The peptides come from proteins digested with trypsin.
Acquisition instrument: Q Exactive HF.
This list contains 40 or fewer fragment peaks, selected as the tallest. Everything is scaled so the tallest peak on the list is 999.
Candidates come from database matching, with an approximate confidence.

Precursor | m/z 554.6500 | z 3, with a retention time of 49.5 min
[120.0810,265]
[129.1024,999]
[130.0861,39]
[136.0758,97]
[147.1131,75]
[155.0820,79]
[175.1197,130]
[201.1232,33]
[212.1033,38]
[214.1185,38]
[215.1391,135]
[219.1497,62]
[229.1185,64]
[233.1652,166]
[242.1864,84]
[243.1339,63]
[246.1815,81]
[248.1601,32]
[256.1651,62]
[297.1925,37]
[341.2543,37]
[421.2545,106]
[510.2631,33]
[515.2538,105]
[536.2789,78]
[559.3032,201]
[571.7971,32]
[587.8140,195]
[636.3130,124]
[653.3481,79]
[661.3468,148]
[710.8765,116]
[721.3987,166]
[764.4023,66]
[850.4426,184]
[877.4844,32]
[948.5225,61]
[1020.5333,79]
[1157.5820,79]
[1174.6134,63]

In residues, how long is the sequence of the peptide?
15 residues long.

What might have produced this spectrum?
IKVFGPGIEGKDVFR (0.99)

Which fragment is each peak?
120.0810 immonium F | 155.0820 GP internal | 175.1197 y1 | 212.1033 GPG internal | 215.1391 IE-CO internal | 242.1864 b2 | 243.1339 IE internal | 341.2543 b3 | 421.2545 y3 | 536.2789 y4 | 559.3032 y10++ | 587.8140 y11++ | 661.3468 y12++ | 710.8765 y13++ | 721.3987 y6 | 850.4426 y7 | 1020.5333 y9 | 1157.5820 y11-NH3 | 1174.6134 y11

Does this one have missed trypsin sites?
2, located after K2 and K11.

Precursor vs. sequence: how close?
Using the theoretical m/z of 554.6506, one obtains an error of -1.1 ppm.